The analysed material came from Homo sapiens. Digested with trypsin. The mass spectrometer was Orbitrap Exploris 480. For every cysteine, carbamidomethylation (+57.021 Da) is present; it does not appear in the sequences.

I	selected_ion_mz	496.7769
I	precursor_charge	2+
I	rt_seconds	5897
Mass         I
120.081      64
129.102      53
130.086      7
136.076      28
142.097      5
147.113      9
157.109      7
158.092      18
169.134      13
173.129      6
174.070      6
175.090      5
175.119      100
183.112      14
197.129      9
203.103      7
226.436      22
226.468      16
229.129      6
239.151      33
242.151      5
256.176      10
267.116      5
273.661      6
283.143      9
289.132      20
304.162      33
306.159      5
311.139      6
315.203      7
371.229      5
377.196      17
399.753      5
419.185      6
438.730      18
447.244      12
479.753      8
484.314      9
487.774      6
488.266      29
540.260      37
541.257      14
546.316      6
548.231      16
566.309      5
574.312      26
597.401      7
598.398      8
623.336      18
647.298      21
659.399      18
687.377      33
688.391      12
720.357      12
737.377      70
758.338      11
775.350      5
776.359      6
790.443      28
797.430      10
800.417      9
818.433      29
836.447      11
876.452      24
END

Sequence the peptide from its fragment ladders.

The precursor at m/z 496.7769 with charge 2+ has a neutral mass of 991.539 Da.

y series | from C-terminus | start H2O + H+ (19.018):
y1 175.119: +156.101 = R
y2 306.159: +131.040 = M
y4 566.309: +260.150 = a gap (could be F + L/I, in either order)
y5 623.336: +57.027 = G
y6 737.377: +114.041 = N
From the final y ion to the whole peptide (MH+): 255.17 = a gap (could be R + V, in either order)

Here is the b series, read from the N-terminus and starting from a proton (1.007):
b2 256.176: +255.169 = a gap (could be R + V, in either order)
b? 574.312: +318.136 = a gap, not read here
b? 818.433: +244.121 = a gap (could be F + P, or L/I + M, in either order)
Delta mass, final b ion to full peptide (MH+ minus water): 156.10 = R

Given the precursor mass, the b ion at 574.312 and the y ion at 566.309 break bonds that are 147.07 apart: F
Given the precursor mass, the b ion at 574.312 and the y ion at 306.159 break bonds that are 113.08 apart: L/I

Partial sequence: {255.169}NGFLMR. Each L may be isoleucine.

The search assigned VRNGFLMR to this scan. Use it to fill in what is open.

Gap 255.169 -> VR (255.170)
The peptide's calculated mass is 991.539 Da.

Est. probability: 99%
Identified fragments: {"120.08": "Imm-F", "157.11": "y1-18", "158.09": "y1-17", "175.12": "y1", "239.15": "b2-17", "256.18": "b2", "289.13": "y2-17", "306.16": "y2", "438.73": "y7-17^2+", "447.24": "y7^2+", "487.77": "precursor-18^2+", "488.27": "precursor-17^2+", "546.32": "a5", "566.31": "y4", "574.31": "b5", "623.34": "y5", "720.36": "y6-17", "737.38": "y6", "790.44": "a7", "800.42": "b7-18", "818.43": "b7", "876.45": "y7-17"}
Probably co-isolated: LKEILLQVEDER/3 at m/z 495.62, with y2 304.16, b3 371.23, y3 419.19, b4 484.31, y4 548.23, b5 597.40, y5 647.30